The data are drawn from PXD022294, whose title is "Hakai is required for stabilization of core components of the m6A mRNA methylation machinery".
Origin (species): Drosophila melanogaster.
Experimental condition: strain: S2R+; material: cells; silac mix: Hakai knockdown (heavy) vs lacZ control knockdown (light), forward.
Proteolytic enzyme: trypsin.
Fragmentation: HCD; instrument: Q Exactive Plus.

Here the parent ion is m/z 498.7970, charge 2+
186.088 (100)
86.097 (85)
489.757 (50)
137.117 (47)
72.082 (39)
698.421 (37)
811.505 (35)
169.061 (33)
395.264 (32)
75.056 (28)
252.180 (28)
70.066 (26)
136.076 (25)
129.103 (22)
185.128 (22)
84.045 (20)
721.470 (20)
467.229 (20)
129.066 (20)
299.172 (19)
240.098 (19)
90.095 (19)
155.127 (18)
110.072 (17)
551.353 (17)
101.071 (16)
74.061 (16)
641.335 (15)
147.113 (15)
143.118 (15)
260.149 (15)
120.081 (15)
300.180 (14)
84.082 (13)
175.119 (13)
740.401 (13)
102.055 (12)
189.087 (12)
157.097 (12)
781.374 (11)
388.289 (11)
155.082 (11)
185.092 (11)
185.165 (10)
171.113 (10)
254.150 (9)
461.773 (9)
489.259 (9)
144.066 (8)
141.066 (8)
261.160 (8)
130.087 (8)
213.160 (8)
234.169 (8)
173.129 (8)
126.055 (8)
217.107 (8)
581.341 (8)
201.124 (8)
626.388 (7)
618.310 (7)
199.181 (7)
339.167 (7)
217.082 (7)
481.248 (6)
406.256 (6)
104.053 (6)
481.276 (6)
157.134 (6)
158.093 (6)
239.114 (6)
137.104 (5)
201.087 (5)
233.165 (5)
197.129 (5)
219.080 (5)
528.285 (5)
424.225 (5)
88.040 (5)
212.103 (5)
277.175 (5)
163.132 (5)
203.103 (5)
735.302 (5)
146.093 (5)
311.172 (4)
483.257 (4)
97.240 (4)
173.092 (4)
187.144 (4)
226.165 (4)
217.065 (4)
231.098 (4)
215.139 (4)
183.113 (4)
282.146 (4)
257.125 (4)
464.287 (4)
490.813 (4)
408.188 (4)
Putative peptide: GQLFYK[Label:13C(6)15N(2)]PK[Label:13C(6)15N(2)]
Reliability: firm, 99%
PTMs: a heavy SILAC label on K6 and a heavy SILAC label on K8
Calculated mass: 995.5775 Da
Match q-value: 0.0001
Precursor neutral mass: 995.579 Da
Order not shown by the fragments: G1-Q2
Peaks accounted for: 70.066 imm. P, 84.045 imm. Q-NH3, 86.097 imm. L/I, 101.071 imm. Q, 120.081 imm. F, 136.076 imm. Y, 137.117 y1-H2O, 155.127 y1, 158.093 a2, 169.061 b2-NH3, 186.088 b2, 234.169 y2-H2O, 252.180 y2, 282.146 b3-NH3, 299.172 b3, 388.289 y3, 406.256 y6 2+, 424.225 internal-LFY, 461.773 y7-NH3 2+, 551.353 y4, 698.421 y5, 811.505 y6